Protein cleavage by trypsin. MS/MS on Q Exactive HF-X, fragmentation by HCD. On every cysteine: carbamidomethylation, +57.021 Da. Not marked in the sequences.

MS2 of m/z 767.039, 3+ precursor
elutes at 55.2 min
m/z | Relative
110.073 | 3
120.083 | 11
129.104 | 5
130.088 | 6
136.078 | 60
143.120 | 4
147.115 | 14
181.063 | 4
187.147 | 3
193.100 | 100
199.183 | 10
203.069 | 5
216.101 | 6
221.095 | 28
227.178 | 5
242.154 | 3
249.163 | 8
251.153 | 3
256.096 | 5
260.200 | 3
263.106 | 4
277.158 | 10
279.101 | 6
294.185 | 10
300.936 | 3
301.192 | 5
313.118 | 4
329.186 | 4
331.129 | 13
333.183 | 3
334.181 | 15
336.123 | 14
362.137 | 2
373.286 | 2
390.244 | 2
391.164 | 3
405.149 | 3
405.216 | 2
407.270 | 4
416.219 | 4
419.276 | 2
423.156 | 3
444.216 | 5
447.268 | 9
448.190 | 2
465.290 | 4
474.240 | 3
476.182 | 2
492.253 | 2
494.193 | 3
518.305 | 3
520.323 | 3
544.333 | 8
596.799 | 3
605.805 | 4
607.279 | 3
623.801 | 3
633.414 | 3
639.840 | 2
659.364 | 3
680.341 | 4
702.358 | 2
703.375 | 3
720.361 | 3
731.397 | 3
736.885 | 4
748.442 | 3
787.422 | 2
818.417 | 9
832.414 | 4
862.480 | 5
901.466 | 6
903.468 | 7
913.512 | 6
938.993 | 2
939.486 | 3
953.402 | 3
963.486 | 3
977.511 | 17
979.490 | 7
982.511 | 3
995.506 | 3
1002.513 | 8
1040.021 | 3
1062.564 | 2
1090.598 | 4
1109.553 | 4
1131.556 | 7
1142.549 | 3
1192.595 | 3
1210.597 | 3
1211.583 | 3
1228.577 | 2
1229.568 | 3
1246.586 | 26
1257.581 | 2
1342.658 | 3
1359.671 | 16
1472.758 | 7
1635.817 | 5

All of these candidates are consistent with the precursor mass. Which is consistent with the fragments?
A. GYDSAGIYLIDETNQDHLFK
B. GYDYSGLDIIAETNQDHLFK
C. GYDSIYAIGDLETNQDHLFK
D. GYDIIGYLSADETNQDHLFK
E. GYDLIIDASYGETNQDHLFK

Answer: A (GYDSAGIYLIDETNQDHLFK). Matched b and y fragment ions: 24 for A, 12 for B, 16 for C, 14 for D and 12 for E.

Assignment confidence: very likely
Marked peaks:
110.073 → imm H
120.083 → imm F
129.104 → y1-H2O
130.088 → y1-NH3
136.078 → imm Y
147.115 → y1
193.100 → a2
199.183 → internal-LI-CO
203.069 → internal-DS
216.101 → internal-TN
221.095 → b2
227.178 → internal-LI
242.154 → internal-AGI
251.153 → internal-HL
277.158 → y2-NH3
279.101 → internal-YD
294.185 → y2
329.186 → internal-SAGI
331.129 → internal-DSAG
334.181 → internal-GIY
336.123 → b3
390.244 → y3-NH3
405.149 → b4-H2O
405.216 → internal-AGIY
407.270 → y3
423.156 → b4
447.268 → internal-GIYL
476.182 → b5-H2O
494.193 → b5
544.333 → y4
623.801 → y10++
659.364 → y5
680.341 → y11++
736.885 → y12++
787.422 → y6
818.417 → y13++
901.466 → y7
903.468 → y15++
938.993 → y16++
939.486 → y16++ M+1
982.511 → y17++
1002.513 → y8
1040.021 → y18++
1131.556 → y9
1228.577 → y10-H2O
1229.568 → y10-NH3
1246.586 → y10
1342.658 → y11-NH3
1359.671 → y11
1472.758 → y12
1635.817 → y13